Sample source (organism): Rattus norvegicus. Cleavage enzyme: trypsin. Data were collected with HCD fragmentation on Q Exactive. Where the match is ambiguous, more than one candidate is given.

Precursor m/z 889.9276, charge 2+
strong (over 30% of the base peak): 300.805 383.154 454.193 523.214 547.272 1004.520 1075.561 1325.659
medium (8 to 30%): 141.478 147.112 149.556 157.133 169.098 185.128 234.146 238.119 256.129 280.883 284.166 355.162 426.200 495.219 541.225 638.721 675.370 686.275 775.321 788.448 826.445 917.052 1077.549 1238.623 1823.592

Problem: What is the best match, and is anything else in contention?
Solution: [-17.0265]-QSSPASYASELKPSESK [high, 99%]

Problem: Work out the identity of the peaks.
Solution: y1 (147.112), int(PA) (169.098), y2 (234.146), int(SPA-H2O) (238.119), int(SPA) (256.129), a4 (355.162), b4 (383.154), a5 (426.200), b5 (454.193), b6-H2O (523.214), b6 (541.225), y5 (547.272), y6 (675.370), b7-H2O (686.275), b8 (775.321), y7 (788.448), y9 (1004.520), y10 (1075.561), y11 (1238.623), y12 (1325.659)

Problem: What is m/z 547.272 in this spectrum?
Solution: m/z: 547.272 | Ion: y5 | Description: the last 5 residues (PSESK), charge 1+

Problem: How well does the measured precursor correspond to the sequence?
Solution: m/z calculated: 889.9258. Resulting error: +2.0 ppm.

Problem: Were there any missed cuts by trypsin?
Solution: No missed sites.